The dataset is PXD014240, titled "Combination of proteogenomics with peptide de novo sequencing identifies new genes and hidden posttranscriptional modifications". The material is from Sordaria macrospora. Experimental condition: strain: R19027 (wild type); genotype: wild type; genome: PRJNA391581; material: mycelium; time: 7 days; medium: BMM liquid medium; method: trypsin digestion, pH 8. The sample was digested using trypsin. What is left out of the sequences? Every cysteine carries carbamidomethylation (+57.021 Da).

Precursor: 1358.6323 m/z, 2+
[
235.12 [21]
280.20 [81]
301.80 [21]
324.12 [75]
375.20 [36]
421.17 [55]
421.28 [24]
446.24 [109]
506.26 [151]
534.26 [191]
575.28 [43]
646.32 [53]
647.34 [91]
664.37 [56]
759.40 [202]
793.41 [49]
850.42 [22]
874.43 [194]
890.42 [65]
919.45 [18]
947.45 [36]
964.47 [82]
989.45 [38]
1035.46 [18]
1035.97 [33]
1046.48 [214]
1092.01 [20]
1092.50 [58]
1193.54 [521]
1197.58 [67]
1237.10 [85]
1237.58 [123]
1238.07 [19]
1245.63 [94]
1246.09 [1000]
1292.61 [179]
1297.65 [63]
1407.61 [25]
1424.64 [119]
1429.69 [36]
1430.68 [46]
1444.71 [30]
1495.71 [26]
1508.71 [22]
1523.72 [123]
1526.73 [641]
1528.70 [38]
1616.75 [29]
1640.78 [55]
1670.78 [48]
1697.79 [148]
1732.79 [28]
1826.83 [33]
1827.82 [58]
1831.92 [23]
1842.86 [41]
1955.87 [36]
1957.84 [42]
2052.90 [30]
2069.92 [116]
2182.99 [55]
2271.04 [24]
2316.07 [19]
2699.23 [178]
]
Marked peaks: {"375.20": "y3", "446.24": "y4", "575.28": "y5", "646.32": "y6", "759.40": "y7", "874.43": "y8", "989.45": "y9", "1046.48": "y10", "1193.54": "y11", "1292.61": "y12", "1429.69": "y13", "1526.73": "y14", "1640.78": "y15", "1697.79": "y16", "1826.83": "y17", "1955.87": "y18", "2069.92": "y19", "1035.46": "y19++", "2182.99": "y20", "1092.01": "y20++", "324.12": "b3", "421.17": "b4", "534.26": "b5", "647.34": "b6", "890.42": "b8", "1424.64": "b13", "1523.72": "b14", "1670.78": "b15", "1957.84": "b18", "1035.97": "b19++", "2271.04": "b21", "1508.71": "y14-H2O", "1237.10": "y23-NH3++", "1407.61": "b13-NH3", "506.26": "a5", "1495.71": "a14", "235.12": "int PH", "421.28": "int PPIL", "664.37": "int PPILNE", "1827.82": "y17 isotope"}
Proposed peptide: [-17.0265]-QDPPILNEEGNPHVFGDDIAEAAER [very strong, 99%]
PTMs: cyclisation to pyroglutamate on the N-terminus | Formula: C117H174N32O43 | Monoisotopic mass: 2715.2413 Da | Error: +3.2 ppm | Bond coverage: 20 of 24 | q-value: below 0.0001 | Source protein: asparagine--tRNA ligase (SMACR_02218, A0A8S8ZUV0) | Neutral mass: 2715.250 Da | Order not fixed by the main ion series: Q1-P3, A23-R25